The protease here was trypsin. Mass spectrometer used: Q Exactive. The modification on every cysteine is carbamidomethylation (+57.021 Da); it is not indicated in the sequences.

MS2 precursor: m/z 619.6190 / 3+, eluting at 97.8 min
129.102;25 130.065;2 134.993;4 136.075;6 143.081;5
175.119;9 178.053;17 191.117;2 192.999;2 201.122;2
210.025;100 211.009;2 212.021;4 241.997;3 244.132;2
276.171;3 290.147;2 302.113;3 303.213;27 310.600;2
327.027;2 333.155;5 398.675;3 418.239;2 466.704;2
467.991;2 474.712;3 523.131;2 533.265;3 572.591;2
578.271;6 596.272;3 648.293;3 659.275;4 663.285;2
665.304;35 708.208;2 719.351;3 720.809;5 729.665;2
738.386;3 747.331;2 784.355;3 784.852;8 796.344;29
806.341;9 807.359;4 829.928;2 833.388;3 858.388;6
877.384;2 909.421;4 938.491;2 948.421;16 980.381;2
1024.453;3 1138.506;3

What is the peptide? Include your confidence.
AAFKDWNDLMSCDKR - 99%

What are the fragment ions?
175.12: y1+, 303.21: y2+, 578.27: y4+, 665.30: y5+, 333.16: y5++, 796.34: y6+, 398.68: y6++, 909.42: y7+, 1024.45: y8+, 1138.51: y9+, 784.36: y12++, 143.08: b2+, 290.15: b3+, 418.24: b4+, 533.27: b5+, 719.35: b6+, 833.39: b7+, 948.42: b8+, 474.71: b8++

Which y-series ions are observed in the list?
y1, y2, y4, y5, y6, y7, y8, y9 and y12.

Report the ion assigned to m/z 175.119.
The signal at m/z 175.119 is annotated y1+: the last residue (R), charge 1+.